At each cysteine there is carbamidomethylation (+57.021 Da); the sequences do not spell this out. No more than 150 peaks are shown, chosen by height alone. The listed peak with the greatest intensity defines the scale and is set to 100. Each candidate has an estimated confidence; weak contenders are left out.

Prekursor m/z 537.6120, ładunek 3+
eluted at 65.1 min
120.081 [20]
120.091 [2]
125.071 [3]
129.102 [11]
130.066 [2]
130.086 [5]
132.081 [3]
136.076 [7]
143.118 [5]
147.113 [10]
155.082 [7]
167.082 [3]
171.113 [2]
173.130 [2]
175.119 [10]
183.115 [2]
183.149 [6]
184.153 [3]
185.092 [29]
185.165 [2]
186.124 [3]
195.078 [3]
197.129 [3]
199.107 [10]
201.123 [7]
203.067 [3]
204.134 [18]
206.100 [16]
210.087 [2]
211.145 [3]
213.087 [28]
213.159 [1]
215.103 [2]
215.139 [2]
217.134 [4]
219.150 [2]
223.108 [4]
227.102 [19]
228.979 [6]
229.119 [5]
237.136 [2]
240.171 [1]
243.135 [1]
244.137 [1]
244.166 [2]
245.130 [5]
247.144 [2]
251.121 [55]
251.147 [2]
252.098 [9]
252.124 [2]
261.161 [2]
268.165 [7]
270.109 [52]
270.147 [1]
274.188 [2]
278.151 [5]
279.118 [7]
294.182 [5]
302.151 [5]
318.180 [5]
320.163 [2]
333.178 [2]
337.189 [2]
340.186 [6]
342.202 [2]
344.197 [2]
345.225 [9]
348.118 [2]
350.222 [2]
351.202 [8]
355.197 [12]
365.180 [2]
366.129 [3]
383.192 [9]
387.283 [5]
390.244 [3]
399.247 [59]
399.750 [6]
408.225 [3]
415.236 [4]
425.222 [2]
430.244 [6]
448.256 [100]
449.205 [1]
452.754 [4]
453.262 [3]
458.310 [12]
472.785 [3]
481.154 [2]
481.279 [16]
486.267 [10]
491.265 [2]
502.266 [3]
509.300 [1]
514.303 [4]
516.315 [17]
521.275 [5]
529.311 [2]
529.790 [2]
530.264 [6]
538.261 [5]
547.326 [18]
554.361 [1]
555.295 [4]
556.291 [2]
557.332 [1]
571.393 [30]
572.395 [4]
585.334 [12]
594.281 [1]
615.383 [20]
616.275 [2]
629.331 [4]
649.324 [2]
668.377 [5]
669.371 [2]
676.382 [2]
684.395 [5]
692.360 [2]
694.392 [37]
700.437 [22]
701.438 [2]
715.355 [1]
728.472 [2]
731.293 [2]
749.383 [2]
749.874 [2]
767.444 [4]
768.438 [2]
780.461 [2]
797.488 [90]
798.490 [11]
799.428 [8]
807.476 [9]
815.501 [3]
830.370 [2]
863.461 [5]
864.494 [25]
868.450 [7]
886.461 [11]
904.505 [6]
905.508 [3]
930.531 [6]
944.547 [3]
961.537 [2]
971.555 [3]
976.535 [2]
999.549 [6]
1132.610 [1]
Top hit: IN[+0.9840]SYDIHVIFNFK
Confidence in the match: fairly high, 90%
Mods: deamidation on N2
Theoretical neutral mass: 1609.8140 Da
Precursor mass error: +0.1 ppm
Residues the ladder does not order: I1-N2, S3-Y4
Fragment matches: 120.081 F immonium; 129.102 y1-H2O; 130.086 y1-NH3; 136.076 Y immonium; 147.113 y1; 201.123 a2; 229.119 b2; 278.151 y4++; 294.182 y2; 408.225 y3; 452.754 y7++; 509.300 y8++; 555.295 y4; 668.377 y5; 767.444 y6; 904.505 y7; 905.508 y7 isotope; 1132.610 y9

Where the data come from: Sample conditions: organism: Metallosphaera javensis; material: whole cells; treatment: none (host monoculture). For digestion, trypsin was used. Instrument = Orbitrap Exploris 480; fragmentation = HCD.